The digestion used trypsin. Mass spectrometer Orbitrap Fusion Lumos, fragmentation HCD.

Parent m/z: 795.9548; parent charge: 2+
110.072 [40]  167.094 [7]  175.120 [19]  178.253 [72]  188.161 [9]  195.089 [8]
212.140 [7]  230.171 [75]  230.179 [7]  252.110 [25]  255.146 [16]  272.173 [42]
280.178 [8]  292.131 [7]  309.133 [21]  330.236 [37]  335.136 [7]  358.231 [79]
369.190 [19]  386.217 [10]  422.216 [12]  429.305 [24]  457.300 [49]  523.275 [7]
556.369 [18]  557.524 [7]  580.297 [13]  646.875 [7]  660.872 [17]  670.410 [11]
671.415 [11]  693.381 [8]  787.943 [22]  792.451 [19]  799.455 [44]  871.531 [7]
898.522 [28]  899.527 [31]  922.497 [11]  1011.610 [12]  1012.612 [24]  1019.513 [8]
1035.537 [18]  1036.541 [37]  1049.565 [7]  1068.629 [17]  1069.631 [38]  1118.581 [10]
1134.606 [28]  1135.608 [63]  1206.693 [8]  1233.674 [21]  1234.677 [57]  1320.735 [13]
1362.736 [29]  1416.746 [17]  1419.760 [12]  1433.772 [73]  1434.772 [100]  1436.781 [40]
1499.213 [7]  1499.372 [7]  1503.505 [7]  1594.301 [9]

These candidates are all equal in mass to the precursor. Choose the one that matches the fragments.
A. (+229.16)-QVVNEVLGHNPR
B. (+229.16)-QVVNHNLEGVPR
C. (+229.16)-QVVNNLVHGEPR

A
Matching b and y ions: 18 for A, 9 for B and 9 for C.

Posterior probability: 99%
Matched peaks: 175.120: y1, 272.173: y2, 386.217: y3, 523.275: y4, 580.297: y5, 693.381: y6, 792.451: y7, 1035.537: y9, 1134.606: y10, 1233.674: y11, 358.231: b1, 457.300: b2, 556.369: b3, 670.410: b4, 799.455: b5, 898.522: b6, 1011.610: b7, 1068.629: b8, 255.146: y2-17, 369.190: y3-17, 330.236: a1, 429.305: a2, 309.133: int. GHN, 422.216: int. LGHN, 110.072: imm(H), 230.171: whole tag, 899.527: b6 13C